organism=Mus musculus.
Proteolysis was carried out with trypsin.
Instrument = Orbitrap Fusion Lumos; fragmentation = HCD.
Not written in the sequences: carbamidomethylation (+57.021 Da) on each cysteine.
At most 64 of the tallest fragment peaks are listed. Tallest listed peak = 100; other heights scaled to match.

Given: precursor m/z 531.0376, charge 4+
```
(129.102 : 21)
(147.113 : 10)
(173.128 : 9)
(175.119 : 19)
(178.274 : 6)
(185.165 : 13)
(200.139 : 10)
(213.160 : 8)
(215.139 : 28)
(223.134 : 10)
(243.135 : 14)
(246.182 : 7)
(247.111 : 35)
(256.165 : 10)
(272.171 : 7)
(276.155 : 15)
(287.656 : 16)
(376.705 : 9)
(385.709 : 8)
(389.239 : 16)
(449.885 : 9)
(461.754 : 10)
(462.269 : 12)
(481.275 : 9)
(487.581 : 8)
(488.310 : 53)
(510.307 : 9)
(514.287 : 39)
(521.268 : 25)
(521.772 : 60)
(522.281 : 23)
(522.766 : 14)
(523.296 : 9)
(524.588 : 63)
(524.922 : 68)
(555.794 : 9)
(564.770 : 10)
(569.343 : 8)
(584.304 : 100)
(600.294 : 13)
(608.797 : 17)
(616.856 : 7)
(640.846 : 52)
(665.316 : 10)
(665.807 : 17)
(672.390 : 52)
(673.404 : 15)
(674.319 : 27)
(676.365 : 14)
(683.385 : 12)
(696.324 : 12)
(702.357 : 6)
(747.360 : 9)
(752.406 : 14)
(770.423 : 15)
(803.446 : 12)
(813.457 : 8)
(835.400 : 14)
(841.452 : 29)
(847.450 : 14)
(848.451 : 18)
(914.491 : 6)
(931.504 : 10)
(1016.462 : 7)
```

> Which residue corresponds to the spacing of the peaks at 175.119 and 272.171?
The interval measures 97.052 and matches proline (P), residue mass 97.053.

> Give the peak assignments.
175.12 y1 +R, 272.17 y2 +P, 461.75 y7++, 555.79 y9++ +ST, 584.30 y10++ +G, 640.85 y11++ +L, 676.37 y12++ +A, 569.34 b5, 683.39 b6 +N, 770.42 b7 +S, 385.71 b7++, 841.45 b8 +A, 752.41 b7-H2O, 376.71 b7-H2O++, 813.46 a8

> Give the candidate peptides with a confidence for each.
VRVVDNSALGSTPYHRPPR (high)

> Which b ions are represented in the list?
b5, b6, b7 and b8.